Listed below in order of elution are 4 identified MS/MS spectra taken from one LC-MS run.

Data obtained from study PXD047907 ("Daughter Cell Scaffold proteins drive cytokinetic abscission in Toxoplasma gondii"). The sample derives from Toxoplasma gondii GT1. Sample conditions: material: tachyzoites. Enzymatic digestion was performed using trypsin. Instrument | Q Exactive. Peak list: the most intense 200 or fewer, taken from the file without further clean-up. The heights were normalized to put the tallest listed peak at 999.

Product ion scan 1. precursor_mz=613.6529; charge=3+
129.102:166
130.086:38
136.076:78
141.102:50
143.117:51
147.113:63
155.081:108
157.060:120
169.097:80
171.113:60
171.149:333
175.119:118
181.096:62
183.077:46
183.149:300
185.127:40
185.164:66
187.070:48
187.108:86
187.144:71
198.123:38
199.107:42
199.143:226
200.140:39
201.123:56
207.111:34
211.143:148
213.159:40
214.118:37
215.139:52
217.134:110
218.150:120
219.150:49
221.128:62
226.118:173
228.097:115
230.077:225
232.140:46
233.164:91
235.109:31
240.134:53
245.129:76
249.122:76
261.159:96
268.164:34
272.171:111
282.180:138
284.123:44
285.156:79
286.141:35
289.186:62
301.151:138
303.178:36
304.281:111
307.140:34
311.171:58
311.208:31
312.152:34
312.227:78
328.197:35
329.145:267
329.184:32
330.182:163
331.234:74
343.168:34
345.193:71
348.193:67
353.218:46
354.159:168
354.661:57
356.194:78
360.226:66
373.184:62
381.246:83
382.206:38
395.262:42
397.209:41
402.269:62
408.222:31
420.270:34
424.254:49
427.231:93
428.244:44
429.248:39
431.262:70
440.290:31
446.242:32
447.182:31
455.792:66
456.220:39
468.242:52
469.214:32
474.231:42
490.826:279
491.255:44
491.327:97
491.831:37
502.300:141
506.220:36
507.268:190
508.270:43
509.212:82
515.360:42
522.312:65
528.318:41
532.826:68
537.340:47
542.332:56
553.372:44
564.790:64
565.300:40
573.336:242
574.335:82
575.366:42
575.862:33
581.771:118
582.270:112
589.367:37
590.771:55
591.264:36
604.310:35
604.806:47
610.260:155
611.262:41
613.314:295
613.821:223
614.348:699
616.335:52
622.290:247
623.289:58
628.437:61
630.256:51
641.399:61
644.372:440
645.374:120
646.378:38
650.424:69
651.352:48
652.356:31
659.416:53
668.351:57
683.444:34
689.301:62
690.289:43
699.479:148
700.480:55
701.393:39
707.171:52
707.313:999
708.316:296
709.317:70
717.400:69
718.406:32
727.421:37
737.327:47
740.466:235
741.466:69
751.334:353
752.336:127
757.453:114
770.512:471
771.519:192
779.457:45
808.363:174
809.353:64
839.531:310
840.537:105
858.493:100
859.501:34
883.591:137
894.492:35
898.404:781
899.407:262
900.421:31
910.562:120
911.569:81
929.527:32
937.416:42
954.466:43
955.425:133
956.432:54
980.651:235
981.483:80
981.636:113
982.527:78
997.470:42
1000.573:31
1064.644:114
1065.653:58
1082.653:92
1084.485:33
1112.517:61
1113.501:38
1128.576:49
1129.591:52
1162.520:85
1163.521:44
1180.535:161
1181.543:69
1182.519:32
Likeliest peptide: VVIFSLPGAFTPTC(cam)SSR - high
Molecular formula: C83H131N21O24S; Precursor error: -1.5 ppm; Backbone bonds with an ion: 9 of 16; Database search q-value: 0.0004; Protein: Redoxin domain-containing protein (TGGT1_286630, S7VWS3); Measured neutral mass: 1837.937 Da
Labelled peaks:
* 707.31 = y6
* 171.15 = a2
* 708.32 = y6 M+1
* 199.14 = b2
* 808.36 = y7
* 226.12 = int. PGA
* 354.16 = y6 2+
* 330.18 = int. IFS-H2O
* 1180.54 = y11
* 610.26 = y5
* 955.43 = y8
* 581.77 = y11-H2O 2+
* 175.12 = y1
* 582.27 = y11-H2O 2+ M+1
* 1162.52 = y11-H2O
* 509.21 = y4
* 312.23 = b3
* 709.32 = y6 M+2
* 1181.54 = y11 M+1
* 348.19 = int. IFS
* 373.18 = int. PGAF
* 689.30 = y6-H2O
* 641.40 = b6-H2O
* 354.66 = y6 2+ M+1
* 590.77 = y11 2+
* 956.43 = y8 M+1
* 659.42 = b6
* 1163.52 = y11-H2O M+1
* 690.29 = y6-NH3
* 474.23 = int. PGAFT
* 937.42 = y8-H2O
* 611.26 = y5 M+1
* 528.32 = b5-H2O
* 268.16 = int. LPG
* 469.21 = y8-H2O 2+
Apparently also in the isolation window: KGILTGLGVAATLAAAAAAAK/3 at m/z 613.71, with y1 147.11, y2 218.15, y3 289.19, y4 360.23, y5 431.26, y6 502.30, y7 573.34, y8 644.37, b7 683.44, b8 740.47, y9 757.45, b9 839.53, b10 910.56, y12 1000.57, b12 1082.65

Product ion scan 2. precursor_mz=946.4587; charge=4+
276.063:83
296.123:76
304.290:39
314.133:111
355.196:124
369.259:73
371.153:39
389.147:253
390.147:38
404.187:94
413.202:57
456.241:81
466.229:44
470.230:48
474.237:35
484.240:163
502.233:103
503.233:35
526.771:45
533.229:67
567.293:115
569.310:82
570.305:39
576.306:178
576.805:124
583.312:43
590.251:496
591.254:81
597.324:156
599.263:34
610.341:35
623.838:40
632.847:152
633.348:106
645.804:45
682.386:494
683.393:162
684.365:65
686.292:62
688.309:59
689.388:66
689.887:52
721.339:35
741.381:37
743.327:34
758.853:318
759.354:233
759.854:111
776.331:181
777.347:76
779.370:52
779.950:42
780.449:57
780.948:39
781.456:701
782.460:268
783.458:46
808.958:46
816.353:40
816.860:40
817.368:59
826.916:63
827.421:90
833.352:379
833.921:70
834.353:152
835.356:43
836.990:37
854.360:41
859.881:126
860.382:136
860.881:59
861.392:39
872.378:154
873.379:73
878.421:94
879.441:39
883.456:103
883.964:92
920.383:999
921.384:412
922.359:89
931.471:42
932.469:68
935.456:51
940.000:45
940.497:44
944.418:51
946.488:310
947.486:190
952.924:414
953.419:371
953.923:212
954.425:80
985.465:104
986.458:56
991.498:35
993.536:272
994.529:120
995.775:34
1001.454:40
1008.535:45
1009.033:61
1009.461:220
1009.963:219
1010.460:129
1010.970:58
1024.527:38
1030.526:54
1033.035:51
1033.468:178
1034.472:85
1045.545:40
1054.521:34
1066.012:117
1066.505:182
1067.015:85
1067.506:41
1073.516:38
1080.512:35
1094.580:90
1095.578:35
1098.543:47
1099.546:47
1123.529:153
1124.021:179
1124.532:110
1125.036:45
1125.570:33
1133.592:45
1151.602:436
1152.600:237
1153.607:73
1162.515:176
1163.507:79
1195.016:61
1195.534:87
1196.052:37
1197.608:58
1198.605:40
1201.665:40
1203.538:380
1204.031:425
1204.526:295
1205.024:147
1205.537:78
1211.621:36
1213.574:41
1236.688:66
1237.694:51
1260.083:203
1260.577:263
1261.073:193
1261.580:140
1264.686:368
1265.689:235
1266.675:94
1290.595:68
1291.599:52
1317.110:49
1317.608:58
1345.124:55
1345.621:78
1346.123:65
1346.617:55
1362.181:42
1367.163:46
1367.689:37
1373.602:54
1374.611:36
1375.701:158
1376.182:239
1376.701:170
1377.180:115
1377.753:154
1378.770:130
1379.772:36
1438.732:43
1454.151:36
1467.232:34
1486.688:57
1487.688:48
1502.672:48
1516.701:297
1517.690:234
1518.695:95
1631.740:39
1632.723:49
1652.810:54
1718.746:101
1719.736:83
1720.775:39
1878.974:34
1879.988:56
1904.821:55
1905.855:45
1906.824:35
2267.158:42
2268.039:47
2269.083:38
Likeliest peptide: IVRPTDVPDTGLLC(cam)DLLWSDPEKEISGWGENDR - high
Molecular formula: C165H256N44O56S; Precursor error: -5.3 ppm; Backbone bonds with an ion: 24 of 32; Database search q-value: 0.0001; Protein: Serine/threonine-protein phosphatase (TGGT1_310700, A0A125YY12); Measured neutral mass: 3781.806 Da
Labelled peaks:
* 920.38 = y8
* 781.46 = b7
* 590.25 = y5
* 682.39 = b6
* 1151.60 = b11
* 1204.03 = y20 2+ M+1
* 952.92 = y16 2+
* 921.38 = y8 M+1
* 1203.54 = y20 2+
* 833.35 = y7
* 953.42 = y16 2+ M+1
* 1264.69 = b12
* 758.85 = y13 2+
* 1516.70 = y13
* 1204.53 = y20 2+ M+2
* 993.54 = b9
* 782.46 = b7 M+1
* 1260.58 = y21 2+ M+1
* 389.15 = int. LC(cam)D
* 1152.60 = b11 M+1
* 1265.69 = b12 M+1
* 759.35 = y13 2+ M+1
* 1009.46 = y17 2+
* 1009.96 = y17 2+ M+1
* 953.92 = y16 2+ M+2
* 1260.08 = y21 2+
* 1261.07 = y21 2+ M+2
* 1066.51 = y18 2+ M+1
* 776.33 = y6
* 1124.02 = y19 2+ M+1
* 1033.47 = y9
* 576.31 = b11 2+
* 1162.52 = y10
* 484.24 = int. PEKE
* 683.39 = b6 M+1
* 1375.70 = b24 2+
* 597.32 = int. PEKEI
* 1377.75 = b13
* 1123.53 = y19 2+
* 834.35 = y7 M+1
* 632.85 = b12 2+
* 1205.02 = y20 2+ M+3
* 1261.58 = y21 2+ M+3
* 860.38 = y15 2+ M+1
* 1010.46 = y17 2+ M+2
* 859.88 = y15 2+
* 576.81 = b11 2+ M+1
* 355.20 = int. PEK
* 1066.01 = y18 2+
* 567.29 = b11-H2O 2+
* 759.85 = y13 2+ M+2
* 314.13 = int. PTD
* 1124.53 = y19 2+ M+2
* 633.35 = b12 2+ M+1
* 883.46 = b16 2+
* 502.23 = int. LLC(cam)D
* 1718.75 = y15
* 404.19 = y3
* 883.96 = b16 2+ M+1
* 1094.58 = b10
* 827.42 = b15 2+ M+1
* 1034.47 = y9 M+1
* 1067.02 = y18 2+ M+2
* 1719.74 = y15 M+1
* 276.06 = int. C(cam)D
* 591.25 = y5 M+1
* 954.43 = y16 2+ M+3
* 1345.62 = y23 2+ M+1
* 296.12 = int. PTD-H2O
* 369.26 = b3
* 1153.61 = b11 M+2
* 1290.60 = y11
* 533.23 = y4
* 1236.69 = a12
* 689.39 = b13 2+
* 1346.12 = y23 2+ M+2
* 826.92 = b15 2+
* 1195.02 = y20-NH3 2+
* 860.88 = y15 2+ M+2
* 1010.97 = y17 2+ M+3
* 413.20 = int. PTDV
* 1879.99 = b17 M+1
* 1345.12 = y23 2+
* 1346.62 = y23 2+ M+3
* 1904.82 = y16
* 1652.81 = b15
* 689.89 = b13 2+ M+1
* 1291.60 = y11 M+1
* 944.42 = y16-NH3 2+
* 1237.69 = a12 M+1
* 1033.04 = b18 2+
* 783.46 = b7 M+2
* 1367.16 = b24-NH3 2+
* 940.00 = b17 2+
* 1125.04 = y19 2+ M+3
* 1133.59 = b11-H2O
* 645.80 = y11 2+
* 940.50 = b17 2+ M+1
* 835.36 = y7 M+2
* 2267.16 = b20
* 1001.45 = y26 3+
* 623.84 = b12-H2O 2+
* 1631.74 = y14
* 371.15 = int. PDTG
* 390.15 = int. LC(cam)D M+1
* 1024.53 = b18-NH3 2+
* 1095.58 = b10 M+1
* 503.23 = int. LLC(cam)D M+1
* 1467.23 = b26-NH3 2+
* 1878.97 = b17
* 1125.57 = b20-NH3 2+

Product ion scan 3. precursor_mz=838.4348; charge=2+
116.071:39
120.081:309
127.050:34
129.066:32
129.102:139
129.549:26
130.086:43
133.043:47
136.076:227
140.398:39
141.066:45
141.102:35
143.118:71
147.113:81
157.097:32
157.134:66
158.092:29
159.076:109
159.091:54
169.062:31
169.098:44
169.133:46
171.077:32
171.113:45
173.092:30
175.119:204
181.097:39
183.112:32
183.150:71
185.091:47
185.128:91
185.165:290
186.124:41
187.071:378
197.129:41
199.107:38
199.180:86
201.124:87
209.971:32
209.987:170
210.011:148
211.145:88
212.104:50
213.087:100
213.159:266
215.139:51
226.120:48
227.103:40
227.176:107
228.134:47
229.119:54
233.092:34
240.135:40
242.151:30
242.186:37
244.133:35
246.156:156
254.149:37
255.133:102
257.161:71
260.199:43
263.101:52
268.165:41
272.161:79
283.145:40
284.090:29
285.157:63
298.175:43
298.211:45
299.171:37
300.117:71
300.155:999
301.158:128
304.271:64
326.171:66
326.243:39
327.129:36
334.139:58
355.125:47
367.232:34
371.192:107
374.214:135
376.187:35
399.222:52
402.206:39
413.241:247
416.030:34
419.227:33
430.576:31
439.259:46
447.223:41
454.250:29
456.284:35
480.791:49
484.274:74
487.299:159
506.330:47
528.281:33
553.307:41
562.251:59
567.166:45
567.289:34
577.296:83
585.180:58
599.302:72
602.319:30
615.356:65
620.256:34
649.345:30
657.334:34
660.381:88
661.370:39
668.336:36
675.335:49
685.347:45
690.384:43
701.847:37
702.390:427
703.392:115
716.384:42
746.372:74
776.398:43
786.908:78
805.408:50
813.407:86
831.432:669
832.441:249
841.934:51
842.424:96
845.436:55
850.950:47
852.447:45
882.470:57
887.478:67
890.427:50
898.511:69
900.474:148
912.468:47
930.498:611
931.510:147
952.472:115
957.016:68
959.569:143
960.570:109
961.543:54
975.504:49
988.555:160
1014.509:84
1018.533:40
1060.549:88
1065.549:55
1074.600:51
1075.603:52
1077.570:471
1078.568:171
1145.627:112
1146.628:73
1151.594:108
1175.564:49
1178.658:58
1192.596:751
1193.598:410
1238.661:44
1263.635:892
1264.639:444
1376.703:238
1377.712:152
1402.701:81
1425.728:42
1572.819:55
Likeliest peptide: DALLADFVESQLQAR - high
Molecular formula: C73H118N20O25; Precursor error: -1.6 ppm; Backbone bonds with an ion: 13 of 14; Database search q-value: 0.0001; Protein: HEAT repeat-containing protein 1 (TGGT1_311030, S7W237); Measured neutral mass: 1674.855 Da
Labelled peaks:
* 300.16 = b3
* 1263.64 = y11
* 1192.60 = y10
* 831.43 = y7
* 930.50 = y8
* 1077.57 = y9
* 1264.64 = y11 M+1
* 702.39 = y6
* 1193.60 = y10 M+1
* 187.07 = b2
* 120.08 = imm. F
* 832.44 = y7 M+1
* 413.24 = b4
* 175.12 = y1
* 1078.57 = y9 M+1
* 487.30 = y4
* 246.16 = y2
* 374.21 = y3
* 301.16 = b3 M+1
* 703.39 = y6 M+1
* 159.08 = a2
* 227.18 = int. LL
* 185.13 = int. AL
* 1060.55 = y9-NH3
* 201.12 = int. VE-CO
* 199.18 = int. LL-CO
* 272.16 = a3
* 484.27 = b5
* 746.37 = b7
* 599.30 = b6
* 157.13 = int. AL-CO
* 615.36 = y5
* 334.14 = int. ADF
* 845.44 = b8
* 229.12 = int. VE
* 263.10 = int. DF
* 1175.56 = y10-NH3
* 298.21 = int. ALL
* 447.22 = int. LADF
* 376.19 = int. FVE
* 456.28 = a5
* 169.06 = b2-H2O
* 242.15 = int. QL
* 158.09 = y1-NH3

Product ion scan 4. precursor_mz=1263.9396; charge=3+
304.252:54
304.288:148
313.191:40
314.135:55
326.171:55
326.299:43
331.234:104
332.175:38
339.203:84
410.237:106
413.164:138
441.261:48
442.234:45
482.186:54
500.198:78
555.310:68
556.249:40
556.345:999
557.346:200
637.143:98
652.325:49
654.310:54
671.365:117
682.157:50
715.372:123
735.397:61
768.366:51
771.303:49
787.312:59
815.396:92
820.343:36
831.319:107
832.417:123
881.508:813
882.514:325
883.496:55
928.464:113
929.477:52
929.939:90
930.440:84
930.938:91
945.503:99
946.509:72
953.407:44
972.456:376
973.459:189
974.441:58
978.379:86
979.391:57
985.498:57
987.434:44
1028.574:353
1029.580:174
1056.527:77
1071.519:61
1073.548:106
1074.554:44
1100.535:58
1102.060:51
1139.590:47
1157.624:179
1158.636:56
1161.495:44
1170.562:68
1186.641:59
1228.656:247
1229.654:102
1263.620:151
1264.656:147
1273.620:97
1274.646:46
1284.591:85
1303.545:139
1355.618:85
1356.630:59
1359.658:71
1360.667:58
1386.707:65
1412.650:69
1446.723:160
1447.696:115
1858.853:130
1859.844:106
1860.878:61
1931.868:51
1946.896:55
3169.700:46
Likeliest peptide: ALEQLNYLGALDDEGELSPEGESMAEFPLDPQLAK - fairly high
Molecular formula: C166H257N39O60S; Precursor error: -0.2 ppm; Backbone bonds with an ion: 15 of 34; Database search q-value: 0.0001; Protein: RNA helicase (TGGT1_233520, S7V2Z5); Measured neutral mass: 3788.797 Da
Labelled peaks:
* 556.35 = y5
* 881.51 = y8
* 1028.57 = y9
* 882.51 = y8 M+1
* 1228.66 = y11
* 557.35 = y5 M+1
* 1157.62 = y10
* 1029.58 = y9 M+1
* 1446.72 = y13
* 413.16 = int. PEGE
* 1858.85 = y17
* 832.42 = b7
* 671.37 = y6
* 928.46 = b8-NH3
* 410.24 = int. PQLA
* 1073.55 = b10
* 1859.84 = y17 M+1
* 331.23 = y3
* 1229.65 = y11 M+1
* 945.50 = b8
* 815.40 = b7-NH3
* 930.94 = y17 2+ M+2
* 929.94 = y17 2+
* 930.44 = y17 2+ M+1
* 339.20 = int. PQL
* 500.20 = int. PEGES
* 1056.53 = b10-NH3
* 946.51 = b8 M+1
* 555.31 = b5
* 1186.64 = b11
* 985.50 = b9-NH3
* 1158.64 = y10 M+1
* 314.14 = int. SPE
* 326.17 = int. PLD
* 652.33 = b6-NH3
* 441.26 = y8 2+
* 1139.59 = y10-H2O
* 442.23 = b4
* 1074.55 = b10 M+1